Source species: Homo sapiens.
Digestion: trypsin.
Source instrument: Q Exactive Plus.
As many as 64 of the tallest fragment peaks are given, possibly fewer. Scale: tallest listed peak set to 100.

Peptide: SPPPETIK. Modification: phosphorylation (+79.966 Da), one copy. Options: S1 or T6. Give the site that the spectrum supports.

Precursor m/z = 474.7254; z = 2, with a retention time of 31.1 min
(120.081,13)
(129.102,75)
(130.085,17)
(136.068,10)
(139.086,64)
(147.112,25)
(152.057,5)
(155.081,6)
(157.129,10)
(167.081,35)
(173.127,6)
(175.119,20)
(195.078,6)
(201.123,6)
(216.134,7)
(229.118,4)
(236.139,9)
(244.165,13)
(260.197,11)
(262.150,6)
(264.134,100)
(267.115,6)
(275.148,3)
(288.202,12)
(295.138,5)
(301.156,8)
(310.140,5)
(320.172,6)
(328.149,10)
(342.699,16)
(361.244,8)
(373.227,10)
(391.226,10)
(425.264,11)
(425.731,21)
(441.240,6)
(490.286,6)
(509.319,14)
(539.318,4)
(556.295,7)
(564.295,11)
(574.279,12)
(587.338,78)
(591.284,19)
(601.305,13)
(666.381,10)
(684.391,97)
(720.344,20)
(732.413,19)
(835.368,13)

The assignment to S1 agrees with y6(2+) at 342.699, y5 at 587.338 and y6 at 684.391, while the assignment to T6 does not. The modification resides on S1; written in full, S(+79.97)PPPETIK.

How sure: good, 95%
Annotation: 129.102 = y1-18, 130.085 = y1-17, 147.112 = y1, 167.081 = b2-98, 260.197 = y2, 264.134 = b3-98, 310.140 = PET-18 internal, 328.149 = PET internal, 342.699 = y6(2+), 361.244 = y3, 391.226 = y7(2+), 425.731 = prec-98(2+), 490.286 = y4, 587.338 = y5, 666.381 = y6-18, 684.391 = y6